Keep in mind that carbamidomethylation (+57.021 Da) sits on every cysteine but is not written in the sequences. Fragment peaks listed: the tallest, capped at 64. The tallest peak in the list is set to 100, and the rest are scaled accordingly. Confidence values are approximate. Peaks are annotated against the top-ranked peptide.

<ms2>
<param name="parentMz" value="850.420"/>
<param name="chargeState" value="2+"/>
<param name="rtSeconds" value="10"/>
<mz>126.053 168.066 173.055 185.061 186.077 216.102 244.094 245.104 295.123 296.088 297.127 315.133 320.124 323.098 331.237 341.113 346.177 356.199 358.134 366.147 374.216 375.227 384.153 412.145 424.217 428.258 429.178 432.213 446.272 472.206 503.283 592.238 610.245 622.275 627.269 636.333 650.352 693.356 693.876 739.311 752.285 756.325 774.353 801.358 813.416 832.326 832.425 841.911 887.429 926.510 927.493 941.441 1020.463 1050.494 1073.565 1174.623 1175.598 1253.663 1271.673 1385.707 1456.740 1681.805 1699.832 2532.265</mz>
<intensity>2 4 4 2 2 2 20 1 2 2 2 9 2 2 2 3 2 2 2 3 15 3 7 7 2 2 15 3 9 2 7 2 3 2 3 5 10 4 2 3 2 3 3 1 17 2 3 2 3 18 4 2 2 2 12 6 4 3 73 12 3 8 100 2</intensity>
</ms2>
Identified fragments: b2+ at 173.055, a3+ at 216.102, b3+ at 244.094, b4+ at 315.133, internal FGD at 320.124, y3+ at 331.237, internal PTF at 346.177, b5-NH3+ at 412.145, y4-H2O+ at 428.258, b5+ at 429.178, y5+ at 503.283, b7-NH3+ at 610.245, b7+ at 627.269, y11++ at 636.333, y6+ at 650.352, y12++ at 693.356, b8-H2O+ at 756.325, b8+ at 774.353, y7+ at 813.416, parent-NH3++ at 841.911, b9+ at 887.429, y8+ at 926.510, b10+ at 1050.494, y9+ at 1073.565, y10+ at 1174.623, y11-H2O+ at 1253.663, y11+ at 1271.673, y12+ at 1385.707, y13+ at 1456.740, parent+ at 1699.832
Best hit: DGAANPTFLYFGDALK
ID confidence: 0.99
Molecular formula: C79H114N18O24
Explained intensity: 77%
Bond coverage: 11 of 15
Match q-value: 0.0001

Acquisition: Sample details: organism: Physcomitrella patens. Protein digestion was performed with trypsin. Acquisition was done on TripleTOF 5600.